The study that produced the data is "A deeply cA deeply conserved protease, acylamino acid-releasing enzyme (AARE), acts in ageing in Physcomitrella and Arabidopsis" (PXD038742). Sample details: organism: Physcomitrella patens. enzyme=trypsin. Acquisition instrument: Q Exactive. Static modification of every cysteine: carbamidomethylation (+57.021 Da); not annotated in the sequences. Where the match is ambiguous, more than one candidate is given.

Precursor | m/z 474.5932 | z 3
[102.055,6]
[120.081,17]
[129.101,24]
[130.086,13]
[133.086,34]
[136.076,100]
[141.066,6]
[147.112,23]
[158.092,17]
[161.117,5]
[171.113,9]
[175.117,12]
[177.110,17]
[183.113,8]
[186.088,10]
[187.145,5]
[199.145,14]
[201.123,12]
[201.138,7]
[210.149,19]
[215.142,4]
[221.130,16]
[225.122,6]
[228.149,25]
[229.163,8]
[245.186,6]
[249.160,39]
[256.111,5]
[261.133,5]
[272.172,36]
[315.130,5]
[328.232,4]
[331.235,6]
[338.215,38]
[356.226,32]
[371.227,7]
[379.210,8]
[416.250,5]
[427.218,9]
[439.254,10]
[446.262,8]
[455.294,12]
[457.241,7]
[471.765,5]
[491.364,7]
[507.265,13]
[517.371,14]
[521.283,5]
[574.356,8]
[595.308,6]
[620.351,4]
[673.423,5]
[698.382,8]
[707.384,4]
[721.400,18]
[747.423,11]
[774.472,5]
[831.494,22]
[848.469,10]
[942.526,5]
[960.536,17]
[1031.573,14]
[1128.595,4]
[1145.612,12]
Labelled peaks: 136.08 [immonium Y], 249.16 [a2], 129.10 [y1-18], 147.11 [y1], 831.49 [y8], 960.54 [y9], 1031.57 [y10], 130.09 [y1-17], 1145.61 [y11], 446.26 [y4], 574.36 [y5], 102.06 [immonium E], 331.24 [y3], 416.25 [y8(2+)], 774.47 [y7], 471.77 [y9-18(2+)], 942.53 [y9-18], 315.13 [internal NAE], 673.42 [y6], 1128.60 [y11-17]
Interpretation: YLNAEGTVKDALK (near certain)
Modifications: none
Chemical formula: C63H104N16O21
Calculated monoisotopic mass: 1420.7562 Da
Precursor mass error: +1.1 ppm
Intensity explained: 38%
Bonds covered: 10 of 12
Source protein: TPX2 C-terminal domain-containing protein (PHYPA_027792, A0A2K1IIK0)
Neutral mass: 1420.758 Da